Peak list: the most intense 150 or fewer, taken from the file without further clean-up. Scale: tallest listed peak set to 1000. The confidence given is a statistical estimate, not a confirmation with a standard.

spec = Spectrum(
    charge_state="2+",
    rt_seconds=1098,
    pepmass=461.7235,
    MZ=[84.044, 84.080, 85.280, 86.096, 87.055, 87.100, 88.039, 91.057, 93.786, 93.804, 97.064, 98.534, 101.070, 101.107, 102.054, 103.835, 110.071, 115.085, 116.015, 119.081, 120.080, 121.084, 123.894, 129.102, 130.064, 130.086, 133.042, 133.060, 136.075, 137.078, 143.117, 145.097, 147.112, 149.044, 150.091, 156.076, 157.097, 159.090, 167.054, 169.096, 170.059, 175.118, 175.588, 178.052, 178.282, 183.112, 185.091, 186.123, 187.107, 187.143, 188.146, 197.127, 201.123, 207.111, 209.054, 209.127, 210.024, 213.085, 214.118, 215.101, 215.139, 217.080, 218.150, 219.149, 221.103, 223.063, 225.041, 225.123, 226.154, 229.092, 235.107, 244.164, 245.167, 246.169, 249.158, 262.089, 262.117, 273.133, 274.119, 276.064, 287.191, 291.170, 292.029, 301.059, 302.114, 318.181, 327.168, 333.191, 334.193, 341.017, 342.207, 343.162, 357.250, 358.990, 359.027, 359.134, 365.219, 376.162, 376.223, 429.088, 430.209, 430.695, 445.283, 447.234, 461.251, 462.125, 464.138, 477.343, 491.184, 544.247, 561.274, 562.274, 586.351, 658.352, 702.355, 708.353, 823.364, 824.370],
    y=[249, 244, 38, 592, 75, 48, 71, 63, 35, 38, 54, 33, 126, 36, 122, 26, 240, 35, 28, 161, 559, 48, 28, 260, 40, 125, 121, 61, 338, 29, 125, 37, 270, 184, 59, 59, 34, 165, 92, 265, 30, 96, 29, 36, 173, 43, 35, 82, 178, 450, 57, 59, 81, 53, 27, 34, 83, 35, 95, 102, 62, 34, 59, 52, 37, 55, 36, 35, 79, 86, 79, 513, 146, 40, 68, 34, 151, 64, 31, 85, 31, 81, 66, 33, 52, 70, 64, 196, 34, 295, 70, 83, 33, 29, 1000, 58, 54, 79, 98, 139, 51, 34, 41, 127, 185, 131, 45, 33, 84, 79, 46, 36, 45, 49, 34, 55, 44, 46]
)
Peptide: VDFNNWK (prob. 0.90)
Elemental formula: C43H59N11O12
Calculated mass: 921.4345 Da
Intensity explained: 22%
Cleavages seen: 6 of 6
Organism: Homo sapiens
Precursor neutral mass: 921.432 Da
Cleavage: one end was not made by the enzyme
Peak annotations:
m/z 84.080: K-NH3 immonium
m/z 87.055: N immonium
m/z 88.039: D immonium
m/z 101.107: K immonium
m/z 120.080: F immonium
m/z 121.084: F immonium 13C
m/z 129.102: y1-H2O+
m/z 130.086: y1-NH3+
m/z 147.112: y1+
m/z 159.090: W immonium
m/z 187.107: a2+
m/z 215.101: b2+
m/z 333.191: y2+
m/z 334.193: y2+ 13C
m/z 430.209: y3-NH3+
m/z 447.234: y3+
m/z 544.247: y4-NH3+
m/z 561.274: y4+
m/z 823.364: y6+
m/z 824.370: y6+ 13C

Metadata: In terms of species, the sample is from Homo sapiens. Sample details: material: conditioned medium; strain: follower subpopulation. Digestion of the proteins employed trypsin. Instrument: Thermo Orbitrap Fusion Lumos Tribrid, HCD.